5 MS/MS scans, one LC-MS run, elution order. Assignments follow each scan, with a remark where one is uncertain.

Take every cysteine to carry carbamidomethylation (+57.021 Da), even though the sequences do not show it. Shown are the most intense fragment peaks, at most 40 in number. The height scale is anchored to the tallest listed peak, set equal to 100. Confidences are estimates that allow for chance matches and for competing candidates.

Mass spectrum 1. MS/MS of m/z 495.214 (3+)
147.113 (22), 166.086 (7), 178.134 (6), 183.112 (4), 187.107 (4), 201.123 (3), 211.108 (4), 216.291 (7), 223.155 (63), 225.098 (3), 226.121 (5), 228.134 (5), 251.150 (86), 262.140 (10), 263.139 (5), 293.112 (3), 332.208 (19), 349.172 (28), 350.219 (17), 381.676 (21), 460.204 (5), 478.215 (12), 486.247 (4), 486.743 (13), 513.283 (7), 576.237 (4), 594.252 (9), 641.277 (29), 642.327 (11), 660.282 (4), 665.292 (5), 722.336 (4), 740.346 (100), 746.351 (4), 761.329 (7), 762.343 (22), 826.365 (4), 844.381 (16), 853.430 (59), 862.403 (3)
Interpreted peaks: 147.113 = y_1 +K | 660.282 = y_5 | 761.329 = y_6 +T | 576.237 = b_5 | 183.112 = b_2-CH4SO
Plausible peptides: {"VM[+15.9949]SQNFTN[+0.9840]CHTK": "20%", "DSSESQLASTESDK": "5%"}
Neutral mass: 1482.620 Da

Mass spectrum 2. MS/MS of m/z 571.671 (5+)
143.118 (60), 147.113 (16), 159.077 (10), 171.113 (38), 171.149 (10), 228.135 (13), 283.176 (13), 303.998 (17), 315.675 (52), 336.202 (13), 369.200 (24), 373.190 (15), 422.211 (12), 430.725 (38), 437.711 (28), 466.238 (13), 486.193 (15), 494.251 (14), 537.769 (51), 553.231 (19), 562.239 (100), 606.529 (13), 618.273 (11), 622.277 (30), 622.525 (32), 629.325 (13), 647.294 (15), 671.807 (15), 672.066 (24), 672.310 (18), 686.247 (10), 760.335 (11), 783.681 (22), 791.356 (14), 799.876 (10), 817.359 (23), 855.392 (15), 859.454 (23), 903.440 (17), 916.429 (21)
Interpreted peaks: 315.675 = y_6 2+ | 373.190 = y_7 2+ +N[+0.9840] | 437.711 = y_8 2+ +E | 494.251 = y_9 2+ +L | 537.769 = y_10 2+ +S | 783.681 = y_23 3+ | 171.113 = b_2 +AV | 791.356 = b_16 2+ | 855.392 = b_17 2+ +Q | 143.118 = a_2 | 336.202 = internal VVH
Plausible peptides: {"AVVVHAGEDDM[+15.9949]GRGGNQASLEN[+0.9840]GNAGRR": "85%"}
Backbone bonds with an ion: 9 of 27
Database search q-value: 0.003
Species: Bos taurus
Neutral mass: 2853.319 Da

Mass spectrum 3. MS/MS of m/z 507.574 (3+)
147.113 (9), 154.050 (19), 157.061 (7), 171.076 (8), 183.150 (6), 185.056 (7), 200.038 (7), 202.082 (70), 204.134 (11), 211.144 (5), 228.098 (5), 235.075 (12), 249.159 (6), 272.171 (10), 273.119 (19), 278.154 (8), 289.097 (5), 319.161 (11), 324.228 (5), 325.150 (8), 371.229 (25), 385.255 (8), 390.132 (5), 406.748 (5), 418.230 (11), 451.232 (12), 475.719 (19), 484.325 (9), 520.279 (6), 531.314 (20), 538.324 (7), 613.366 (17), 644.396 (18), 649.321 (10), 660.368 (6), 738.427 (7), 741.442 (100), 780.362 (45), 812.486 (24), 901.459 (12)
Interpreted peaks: 147.113 = y_1 +K | 660.368 = y_5 | 289.097 = b_2 +CQ
Plausible peptides: {"CQAEEEIDEIRK selected as M+1": "40%"}
Neutral mass: 1519.700 Da (M+1 peak)

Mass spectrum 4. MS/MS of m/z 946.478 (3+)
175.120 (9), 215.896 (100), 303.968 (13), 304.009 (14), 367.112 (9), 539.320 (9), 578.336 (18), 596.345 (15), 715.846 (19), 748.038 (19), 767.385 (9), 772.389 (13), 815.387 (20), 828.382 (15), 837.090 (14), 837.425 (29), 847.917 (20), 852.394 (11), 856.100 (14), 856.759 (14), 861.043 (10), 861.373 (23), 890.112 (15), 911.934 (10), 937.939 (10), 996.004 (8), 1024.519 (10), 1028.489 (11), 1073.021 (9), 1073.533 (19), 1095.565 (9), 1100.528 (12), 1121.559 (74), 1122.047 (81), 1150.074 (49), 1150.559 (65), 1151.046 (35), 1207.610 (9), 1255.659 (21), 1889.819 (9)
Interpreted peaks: 175.120 = y_1 +R | 1024.519 = y_12 | 1095.565 = y_13 +A | 847.917 = y_19 2+ | 911.934 = y_21 2+ +GA | 996.004 = y_23 2+ +PA | 1073.021 = y_25 2+ +PG | 1121.559 = y_26 2+ +P | 1150.074 = y_27 2+ +G | 856.100 = y_30 3+ +GPI | 539.320 = b_6 | 596.345 = b_7 +G | 578.336 = b_7-H2O
Plausible peptides: {"GLTGPIGPPGPAGAP[+15.9949]GDKGEAGPSGPAGPTGAR": "35%"}
Neutral mass: 2836.412 Da

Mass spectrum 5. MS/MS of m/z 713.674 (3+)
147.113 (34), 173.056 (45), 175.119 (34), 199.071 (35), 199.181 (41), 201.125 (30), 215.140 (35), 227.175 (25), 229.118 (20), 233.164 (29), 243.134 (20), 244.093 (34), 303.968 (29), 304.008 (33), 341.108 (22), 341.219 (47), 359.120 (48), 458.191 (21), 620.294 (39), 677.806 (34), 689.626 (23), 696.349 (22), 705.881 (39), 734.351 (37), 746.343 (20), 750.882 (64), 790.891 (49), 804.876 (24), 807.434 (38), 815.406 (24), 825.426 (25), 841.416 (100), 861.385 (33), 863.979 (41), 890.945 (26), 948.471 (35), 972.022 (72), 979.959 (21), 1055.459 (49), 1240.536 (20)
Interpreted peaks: 175.119 = y_1 +R | 746.343 = y_6 | 861.385 = y_7 +D | 1055.459 = y_9 +GH | 620.294 = y_11 2+ +AL | 677.806 = y_12 2+ +D | 734.351 = y_13 2+ +L | 790.891 = y_14 2+ +L | 841.416 = y_15 2+ +T | 890.945 = y_16 2+ +V | 948.471 = y_17 2+ +D | 173.056 = b_2 +N[+0.9840]G | 244.093 = b_3 +A | 359.120 = b_4 +D | 458.191 = b_5 +V | 341.108 = b_4-H2O | 199.181 = internal LL-CO | 201.125 = internal VT | 215.140 = internal TL | 227.175 = internal LL | 229.118 = internal LD
Plausible peptides: {"N[+0.9840]GADVTLLDALGHDSSYYAR": "98%"}
Backbone bonds with an ion: 12 of 19
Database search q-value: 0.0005
Species: Bos taurus
Neutral mass: 2138.000 Da

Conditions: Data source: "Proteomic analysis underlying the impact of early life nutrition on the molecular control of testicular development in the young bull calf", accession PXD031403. Species sampled: Bos taurus. Cleavage enzyme: trypsin. Which instrument and fragmentation? Q Exactive and HCD.